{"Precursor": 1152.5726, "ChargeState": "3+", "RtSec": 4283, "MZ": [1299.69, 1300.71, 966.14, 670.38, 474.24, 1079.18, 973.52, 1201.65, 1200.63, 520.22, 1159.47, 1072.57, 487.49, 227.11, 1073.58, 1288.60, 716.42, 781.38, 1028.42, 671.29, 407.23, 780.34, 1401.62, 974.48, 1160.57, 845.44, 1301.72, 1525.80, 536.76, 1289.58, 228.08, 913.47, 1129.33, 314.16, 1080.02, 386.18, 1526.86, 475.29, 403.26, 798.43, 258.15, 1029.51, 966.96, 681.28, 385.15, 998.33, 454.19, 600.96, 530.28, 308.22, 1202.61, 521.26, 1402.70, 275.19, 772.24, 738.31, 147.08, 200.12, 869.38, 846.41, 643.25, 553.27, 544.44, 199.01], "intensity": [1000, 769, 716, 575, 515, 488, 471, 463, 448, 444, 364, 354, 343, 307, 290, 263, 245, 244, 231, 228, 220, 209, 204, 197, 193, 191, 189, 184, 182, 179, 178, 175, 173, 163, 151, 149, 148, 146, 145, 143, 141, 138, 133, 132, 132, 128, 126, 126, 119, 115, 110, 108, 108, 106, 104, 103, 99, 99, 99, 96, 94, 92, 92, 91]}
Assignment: VAHVLPVEQVQVPEPESSELEMDDQPVAQQK
Conf.: secure
Lower-ranked matches: none in contention
Mods: none | Monoisotopic mass: 3454.6926 Da | Precursor error: +1.0 ppm | Protein match: Uncharacterized protein LOC735156 isoform X1 (dlgap5.L, A0A8J1LF02) | Observed mass: 3454.696 Da | Order taken from the database: V1-H3, P6-V7, P13-E14, P15-E19, P26-V27
Peak annotations:
mz,ion
147.08,y1
258.15,y2-NH3
275.19,y2
308.22,b3
385.15,y3-H2O
386.18,y3-NH3
403.26,y3
407.23,b4
474.24,y4
475.29,y4 13C
487.49,b9++
520.22,b5
521.26,b5 13C
536.76,b10++
600.96,b11++
670.38,y6
671.29,y6 13C
716.42,b7
780.34,y7-H2O
781.38,y7-NH3
798.43,y7
845.44,b8
846.41,b8 13C
913.47,y8
966.14,y17++
973.52,b9
974.48,b9 13C
1028.42,y9
1029.51,y9 13C
1072.57,b10
1073.58,b10 13C
1079.18,y19++
1159.47,y10
1160.57,y10 13C
1200.63,b11
1288.60,y11
1289.58,y11 13C
1299.69,b12
1300.71,b12 13C
1401.62,y12
1402.70,y12 13C
1525.80,b14
1526.86,b14 13C

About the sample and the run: This one is from Xenopus laevis. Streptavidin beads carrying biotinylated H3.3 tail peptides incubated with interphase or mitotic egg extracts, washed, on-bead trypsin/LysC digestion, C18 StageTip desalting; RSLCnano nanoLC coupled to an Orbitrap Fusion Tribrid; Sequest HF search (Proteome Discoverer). The enzyme used for digestion was trypsin. Note that fragmentation was by HCD. Fragment m/z values are accurate only to about 0.5.